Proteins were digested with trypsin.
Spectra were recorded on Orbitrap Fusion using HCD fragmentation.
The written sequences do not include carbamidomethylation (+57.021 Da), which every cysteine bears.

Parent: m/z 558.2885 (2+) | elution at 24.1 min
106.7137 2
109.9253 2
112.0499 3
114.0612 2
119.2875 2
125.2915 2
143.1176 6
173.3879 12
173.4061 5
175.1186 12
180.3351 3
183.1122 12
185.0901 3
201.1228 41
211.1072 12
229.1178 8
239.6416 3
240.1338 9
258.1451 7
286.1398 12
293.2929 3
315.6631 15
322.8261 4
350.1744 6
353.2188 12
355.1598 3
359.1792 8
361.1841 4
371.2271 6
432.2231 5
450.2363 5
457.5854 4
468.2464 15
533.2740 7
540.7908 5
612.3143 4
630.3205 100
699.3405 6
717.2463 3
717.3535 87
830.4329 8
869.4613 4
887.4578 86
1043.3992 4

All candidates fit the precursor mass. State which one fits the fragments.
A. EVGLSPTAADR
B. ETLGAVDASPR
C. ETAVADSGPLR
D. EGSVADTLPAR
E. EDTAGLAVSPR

A, which is EVGLSPTAADR. Match counts for b and y ions: 12 for A, 1 for B, 1 for C, 1 for D and 1 for E.

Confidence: firm, 99%
Assigned peaks: y1 at 175.1186 | y3 at 361.1841 | y4 at 432.2231 | y5 at 533.2740 | y6 at 630.3205 | y6²⁺ at 315.6631 | y7 at 717.3535 | y7²⁺ at 359.1792 | y8 at 830.4329 | y9 at 887.4578 | b2 at 229.1178 | b3 at 286.1398 | y6-H2O at 612.3143 | y7-H2O at 699.3405 | y7-H2O²⁺ at 350.1744 | b2-H2O at 211.1072 | b5-H2O at 468.2464 | a2 at 201.1228 | a3 at 258.1451 | int. SP at 185.0901